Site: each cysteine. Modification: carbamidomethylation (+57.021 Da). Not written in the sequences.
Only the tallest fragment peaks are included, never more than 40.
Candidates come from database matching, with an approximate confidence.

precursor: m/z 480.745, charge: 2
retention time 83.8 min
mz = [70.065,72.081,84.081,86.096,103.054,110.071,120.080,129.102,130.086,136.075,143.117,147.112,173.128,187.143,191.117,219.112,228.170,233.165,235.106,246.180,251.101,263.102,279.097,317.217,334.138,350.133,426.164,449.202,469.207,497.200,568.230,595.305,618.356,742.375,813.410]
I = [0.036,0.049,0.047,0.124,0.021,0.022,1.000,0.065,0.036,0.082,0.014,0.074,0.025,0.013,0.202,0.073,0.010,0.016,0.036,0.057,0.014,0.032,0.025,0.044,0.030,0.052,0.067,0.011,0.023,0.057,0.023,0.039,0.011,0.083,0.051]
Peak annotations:
147.112 y1
246.180 y2
317.217 y3
595.305 y5
742.375 y6
813.410 y7
219.112 b2
129.102 y1-H2O
130.086 y1-NH3
228.170 y2-H2O
191.117 a2
235.106 internal YA
251.101 internal DY-CO
263.102 internal FD
279.097 internal DY
334.138 internal AFD
350.133 internal DYA
426.164 internal FDY
449.202 internal DYAV
497.200 internal AFDY
72.081 Imm-V
84.081 Imm-K-NH3
120.080 Imm-F
136.075 Imm-Y
Potential peptides:
* FAFDYAVK, probability 0.99
Mods: none; Molecular formula: C48H65N9O12; Explained intensity: 87%; Source protein: Isocitrate dehydrogenase [NAD] subunit, mitochondrial (MEDL_6289, A0A8S3Q4Y3); Protein's organism: Mytilus edulis; Residues the ladder does not order: D4-Y5

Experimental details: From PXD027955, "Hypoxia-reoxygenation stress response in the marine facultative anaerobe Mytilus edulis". The sample originates from Mytilus edulis. Sample conditions: material: digestive gland mitochondria; extract: phosphoprotein enrichment; treatment: normoxic control. Protein cleavage by trypsin. Tandem mass spectra were obtained on Q Exactive.